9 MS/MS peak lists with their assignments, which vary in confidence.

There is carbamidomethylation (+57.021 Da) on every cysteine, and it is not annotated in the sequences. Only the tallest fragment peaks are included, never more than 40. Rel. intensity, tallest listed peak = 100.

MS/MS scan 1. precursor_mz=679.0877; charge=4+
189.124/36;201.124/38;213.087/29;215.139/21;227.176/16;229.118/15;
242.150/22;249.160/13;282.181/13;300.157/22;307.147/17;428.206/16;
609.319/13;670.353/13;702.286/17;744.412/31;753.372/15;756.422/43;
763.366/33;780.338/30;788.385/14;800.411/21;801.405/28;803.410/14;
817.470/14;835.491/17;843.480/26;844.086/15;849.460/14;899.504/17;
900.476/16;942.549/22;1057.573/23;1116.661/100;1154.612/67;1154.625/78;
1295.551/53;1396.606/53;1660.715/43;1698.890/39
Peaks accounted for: b3 = 282.181, y2 = 307.147, y5 = 702.286, y12++ = 780.338, y10 = 1295.551, y11 = 1396.606, y13 = 1660.715
Assignment: IAPPLALTYLTYTWGNHVHEECK
Confidence: high, 90%
Modified residues: only the fixed ones | Precursor error: -5.6 ppm | Backbone bonds with an ion: 7 of 22 | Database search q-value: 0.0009 | Organism: Danio rerio

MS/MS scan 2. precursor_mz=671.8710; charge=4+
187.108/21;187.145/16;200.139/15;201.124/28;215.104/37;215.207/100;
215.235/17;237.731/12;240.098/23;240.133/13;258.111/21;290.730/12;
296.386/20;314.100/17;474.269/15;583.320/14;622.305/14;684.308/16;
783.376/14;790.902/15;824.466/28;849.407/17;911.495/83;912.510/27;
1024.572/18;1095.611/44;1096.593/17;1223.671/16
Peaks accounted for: a2 = 187.108, b2 = 215.104, y5 = 583.320, y7 = 824.466, y8 = 911.495, y9 = 1024.572, y10 = 1095.611, y11 = 1223.671
Assignment: VDESVPHALLSSILQALSIQGELHK
Confidence: high, 90%
Modified residues: none | Precursor error: +0.2 ppm | Backbone bonds with an ion: 7 of 24 | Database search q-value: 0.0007 | Organism: Danio rerio

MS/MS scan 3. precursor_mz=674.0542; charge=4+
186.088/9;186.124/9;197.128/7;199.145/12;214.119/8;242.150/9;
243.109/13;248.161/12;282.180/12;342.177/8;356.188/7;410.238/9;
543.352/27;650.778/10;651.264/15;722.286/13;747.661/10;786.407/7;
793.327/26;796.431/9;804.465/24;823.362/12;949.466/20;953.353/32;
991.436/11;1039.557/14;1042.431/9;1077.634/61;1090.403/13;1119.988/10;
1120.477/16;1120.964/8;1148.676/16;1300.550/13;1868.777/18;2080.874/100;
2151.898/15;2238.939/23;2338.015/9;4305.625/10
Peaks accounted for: int. AN = 186.088, int. NV-CO = 186.124, int. NV = 214.119, b3 = 242.150, int. GAN = 243.109, int. GANV = 342.177, b4 = 356.188, y11++ = 650.778, y6 = 722.286, y7 = 793.327, y8 = 953.353, y9 = 1090.403, y20++ = 1119.988, y11 = 1300.550, y16 = 1868.777, y18 = 2080.874, y19 = 2151.898, y20 = 2238.939, y21 = 2338.015
Assignment: IGANVSAPDSHGWTPLHCAASCNDR
Confidence: very high, 99%
Modified residues: only the fixed ones | Precursor error: +0.2 ppm | Backbone bonds with an ion: 11 of 24 | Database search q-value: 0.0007 | Organism: Danio rerio

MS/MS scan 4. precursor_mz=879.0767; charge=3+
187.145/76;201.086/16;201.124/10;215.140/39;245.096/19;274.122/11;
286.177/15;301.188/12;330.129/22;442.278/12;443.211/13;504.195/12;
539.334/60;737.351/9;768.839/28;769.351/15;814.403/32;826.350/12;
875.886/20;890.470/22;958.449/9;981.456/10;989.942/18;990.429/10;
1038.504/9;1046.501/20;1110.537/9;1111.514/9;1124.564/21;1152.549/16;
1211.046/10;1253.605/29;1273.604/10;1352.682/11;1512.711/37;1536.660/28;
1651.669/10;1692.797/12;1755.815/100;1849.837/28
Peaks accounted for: a2 = 187.145, int. AE = 201.086, b2 = 215.140, b3 = 286.177, y3 = 301.188, int. AEE = 330.129, int. LAEE = 443.211, y14++ = 768.839, y15++ = 826.350, y16++ = 875.886, y18++ = 989.942, y9 = 1038.504, y19++ = 1046.501, y10 = 1152.549, y22++ = 1211.046, b12 = 1253.605, y14 = 1536.660, y15 = 1651.669, y17 = 1849.837
Assignment: TLAEEIEVVDGPDDNGEM(+15.99)FTRPGK
Confidence: very high, 99%
Modified residues: oxidation on M18 | Precursor error: -1.4 ppm | Backbone bonds with an ion: 12 of 23 | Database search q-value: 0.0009 | Organism: Danio rerio

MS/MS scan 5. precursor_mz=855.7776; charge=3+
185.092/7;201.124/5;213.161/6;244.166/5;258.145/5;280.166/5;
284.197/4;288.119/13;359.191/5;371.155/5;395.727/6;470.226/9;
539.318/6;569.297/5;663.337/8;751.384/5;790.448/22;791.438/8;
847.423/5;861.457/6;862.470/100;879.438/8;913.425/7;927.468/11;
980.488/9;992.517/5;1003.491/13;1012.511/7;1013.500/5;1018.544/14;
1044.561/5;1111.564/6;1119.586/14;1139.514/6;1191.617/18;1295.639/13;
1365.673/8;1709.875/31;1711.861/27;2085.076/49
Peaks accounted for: int. GTV = 258.145, b3 = 288.119, int. TGTV = 359.191, int. PSGE = 371.155, int. PSGEV = 470.226, int. PSGEVV = 569.297, b6 = 663.337, y8 = 862.470
Assignment: TADVYITGTVVYYTGVPSGEVVFK
Confidence: low, 60%

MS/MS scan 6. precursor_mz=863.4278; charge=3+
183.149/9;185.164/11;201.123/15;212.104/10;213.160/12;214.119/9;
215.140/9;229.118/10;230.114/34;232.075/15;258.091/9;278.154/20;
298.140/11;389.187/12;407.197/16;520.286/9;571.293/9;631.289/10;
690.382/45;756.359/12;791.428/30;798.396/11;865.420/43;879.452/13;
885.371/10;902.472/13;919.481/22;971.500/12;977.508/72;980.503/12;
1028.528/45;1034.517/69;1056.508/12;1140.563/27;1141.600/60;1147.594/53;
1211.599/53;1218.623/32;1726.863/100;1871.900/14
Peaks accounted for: b3 = 214.119, y2 = 278.154, y3-H2O = 389.187, y3 = 407.197, y4 = 520.286, y6 = 690.382, y7 = 791.428, y8-NH3 = 902.472, y8 = 919.481, y9 = 1034.517, y10 = 1147.594, y11 = 1218.623
Assignment: AAANGHIIDIYACALDQTGLLEMK
Confidence: high, 90%
Modified residues: only the fixed ones | Precursor error: -6.1 ppm | Backbone bonds with an ion: 10 of 23 | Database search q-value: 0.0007 | Organism: Danio rerio

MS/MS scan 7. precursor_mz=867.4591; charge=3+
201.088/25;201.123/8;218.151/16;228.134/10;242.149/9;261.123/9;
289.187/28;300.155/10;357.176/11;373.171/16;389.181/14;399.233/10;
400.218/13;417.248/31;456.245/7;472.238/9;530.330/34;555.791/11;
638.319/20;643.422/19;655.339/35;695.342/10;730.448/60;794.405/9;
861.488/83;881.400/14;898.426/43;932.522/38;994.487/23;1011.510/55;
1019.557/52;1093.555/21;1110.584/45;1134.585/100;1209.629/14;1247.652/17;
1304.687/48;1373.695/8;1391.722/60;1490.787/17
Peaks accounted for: b2 = 201.088, y2-NH3 = 201.123, y2 = 218.151, int. VQ = 228.134, int. IQ = 242.149, y3 = 289.187, b3 = 300.155, int. EVQ = 357.176, int. SGLD = 373.171, y4-H2O = 399.233, y4-NH3 = 400.218, y4 = 417.248, y5 = 530.330, b6-NH3 = 638.319, y6 = 643.422, b6 = 655.339, b7-NH3 = 695.342, y7 = 730.448, y8 = 861.488, b9-NH3 = 881.400, b9 = 898.426, y9 = 932.522, b10-NH3 = 994.487, b10 = 1011.510, y10 = 1019.557, b11-NH3 = 1093.555, b11 = 1110.584, y11 = 1134.585, y12 = 1247.652, y13 = 1304.687, y14-H2O = 1373.695, y14 = 1391.722, y15 = 1490.787
Assignment: AEVQNLGGELVVSGLDSAMSLIQAAK
Confidence: very high, 99%
Modified residues: none | Precursor error: +1.1 ppm | Backbone bonds with an ion: 19 of 25 | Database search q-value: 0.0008 | Organism: Danio rerio

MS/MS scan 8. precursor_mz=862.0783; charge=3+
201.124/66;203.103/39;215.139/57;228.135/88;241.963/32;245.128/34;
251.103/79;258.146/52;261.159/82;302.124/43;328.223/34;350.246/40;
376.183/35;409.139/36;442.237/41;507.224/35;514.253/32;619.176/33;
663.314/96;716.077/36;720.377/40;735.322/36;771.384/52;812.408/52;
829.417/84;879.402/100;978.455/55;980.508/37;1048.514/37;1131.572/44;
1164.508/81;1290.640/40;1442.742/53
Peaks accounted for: y2 = 261.159, int. LTI = 328.223, y3 = 376.183, y4 = 507.224, int. PDSLT = 514.253, y6 = 663.314, b8-H2O = 829.417, y9 = 978.455, y11 = 1164.508
Assignment: YGIPDSLTILSEMGEVTDGVMDNK
Confidence: high, 90%
Modified residues: none | Precursor error: +1.8 ppm | Backbone bonds with an ion: 6 of 23 | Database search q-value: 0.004 | Organism: Danio rerio

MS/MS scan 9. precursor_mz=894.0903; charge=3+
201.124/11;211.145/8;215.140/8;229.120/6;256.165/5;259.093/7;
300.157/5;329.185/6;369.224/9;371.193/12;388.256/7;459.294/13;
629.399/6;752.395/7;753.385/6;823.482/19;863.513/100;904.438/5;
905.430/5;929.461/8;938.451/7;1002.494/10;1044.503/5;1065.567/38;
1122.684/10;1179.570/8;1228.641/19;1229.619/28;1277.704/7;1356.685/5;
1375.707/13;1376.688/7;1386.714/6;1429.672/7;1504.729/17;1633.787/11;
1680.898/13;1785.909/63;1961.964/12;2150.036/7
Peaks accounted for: int. LD-CO = 201.124, int. LD = 229.120, b3 = 256.165, int. EE = 259.093, int. ALD = 300.157, int. SQL = 329.185, b4 = 371.193, y4 = 388.256, y5 = 459.294, y7 = 629.399, y9 = 863.513, y17-NH3++ = 929.461, y11 = 1065.567, y12 = 1228.641, y13 = 1375.707, y14 = 1504.729, y15 = 1633.787, y18 = 1961.964, y20 = 2150.036
Assignment: AALDCSTSQLEEFYSDPHAVAGALK
Confidence: very high, 99%
Modified residues: only the fixed ones | Precursor error: +0.2 ppm | Backbone bonds with an ion: 13 of 24 | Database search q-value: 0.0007

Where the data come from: This one is from Danio rerio. Homogenized mandible tissue protein (200 µg) digested by FASP with LysC and trypsin, C18 desalted; nanoUPLC 180 min reversed-phase gradient on Q Exactive HF, positive ESI, Top15 data-dependent HCD. Enzymatic digestion was performed using trypsin. Data acquired on Q Exactive HF. Where isotope peaks gave a fragment's charge, it was converted to its singly charged m/z.